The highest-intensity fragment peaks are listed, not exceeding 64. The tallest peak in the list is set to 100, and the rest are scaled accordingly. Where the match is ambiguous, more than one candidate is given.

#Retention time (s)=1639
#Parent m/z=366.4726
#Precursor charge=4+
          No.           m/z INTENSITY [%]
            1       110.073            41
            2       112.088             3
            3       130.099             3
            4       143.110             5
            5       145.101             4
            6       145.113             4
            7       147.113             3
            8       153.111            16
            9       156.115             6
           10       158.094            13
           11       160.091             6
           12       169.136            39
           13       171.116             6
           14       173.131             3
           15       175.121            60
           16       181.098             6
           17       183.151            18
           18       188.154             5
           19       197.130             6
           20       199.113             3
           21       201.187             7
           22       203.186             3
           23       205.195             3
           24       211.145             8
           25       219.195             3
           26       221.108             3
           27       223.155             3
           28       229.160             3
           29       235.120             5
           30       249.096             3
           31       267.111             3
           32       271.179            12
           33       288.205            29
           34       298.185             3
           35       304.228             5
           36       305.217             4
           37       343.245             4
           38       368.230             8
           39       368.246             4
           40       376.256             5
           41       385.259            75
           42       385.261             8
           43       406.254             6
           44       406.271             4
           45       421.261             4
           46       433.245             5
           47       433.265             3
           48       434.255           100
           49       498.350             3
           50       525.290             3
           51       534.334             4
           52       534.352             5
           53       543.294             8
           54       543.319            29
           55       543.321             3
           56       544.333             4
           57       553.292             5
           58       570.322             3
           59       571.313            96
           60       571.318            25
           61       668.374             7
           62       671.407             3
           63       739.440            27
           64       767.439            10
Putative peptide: [iTRAQ8plex]-EHPVPTLPLR - secure, 99%
Formula: C60[13C]7H111N18[15N]O17; Mass error: +0.2 ppm; Explained intensity: 74%; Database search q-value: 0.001; Protein match: SH3 domain-containing protein (HCLS1, A0ABI7YSE6); Measured neutral mass: 1461.861 Da
Peak identities:
Imm-H 110.073
Imm-R-NH3 112.088
y1-NH3 158.094
int. PV-CO 169.136
y1 175.121
int. LP-CO 183.151
int. PV 197.130
int. LP 211.145
int. HP 235.120
y2-NH3 271.179
y2 288.205
whole tag 305.217
y3-NH3 368.230
y3 385.259
a1 406.254
b1 434.255
y4 498.350
a2 543.319
b2 571.313
b3 668.374
a4 739.440
b4 767.439

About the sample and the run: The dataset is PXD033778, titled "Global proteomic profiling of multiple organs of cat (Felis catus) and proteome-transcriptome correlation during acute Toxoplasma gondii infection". Sample from Felis catus. Sample details: time: 7 days post-infection. The sample was digested using trypsin. Analysis was carried out on TripleTOF 5600.